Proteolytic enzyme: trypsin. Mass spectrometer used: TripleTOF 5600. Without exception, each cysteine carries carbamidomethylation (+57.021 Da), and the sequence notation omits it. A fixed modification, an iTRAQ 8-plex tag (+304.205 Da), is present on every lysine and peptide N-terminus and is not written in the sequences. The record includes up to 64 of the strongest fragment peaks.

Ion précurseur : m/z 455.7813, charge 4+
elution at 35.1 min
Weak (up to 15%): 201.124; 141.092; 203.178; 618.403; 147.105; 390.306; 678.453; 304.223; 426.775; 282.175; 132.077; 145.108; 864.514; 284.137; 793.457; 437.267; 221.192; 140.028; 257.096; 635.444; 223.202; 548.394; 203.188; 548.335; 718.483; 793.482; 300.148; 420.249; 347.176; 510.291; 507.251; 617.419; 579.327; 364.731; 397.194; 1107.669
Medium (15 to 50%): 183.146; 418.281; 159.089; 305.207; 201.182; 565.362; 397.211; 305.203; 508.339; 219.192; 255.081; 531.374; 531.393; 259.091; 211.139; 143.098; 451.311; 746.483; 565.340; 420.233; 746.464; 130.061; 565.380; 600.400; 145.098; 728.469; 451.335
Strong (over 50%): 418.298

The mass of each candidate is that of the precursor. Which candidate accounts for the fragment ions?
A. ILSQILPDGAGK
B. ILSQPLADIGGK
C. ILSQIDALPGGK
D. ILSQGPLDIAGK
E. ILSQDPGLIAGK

ILSQPLADIGGK, option B. Matches (b and y ions) = 6 for A, 10 for B, 7 for C, 6 for D and 6 for E.

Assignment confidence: 99%
Ion assignments:
ion	m/z
a1	390.31
int PLAD	397.21
b1	418.30
y1	451.31
y2	508.34
int PLADI	510.29
b2	531.37
y3-NH3	548.34
y3	565.36
b3-H2O	600.40
b3	618.40
y4	678.45
b4-H2O	728.47
b4	746.46
y5	793.48
y6	864.51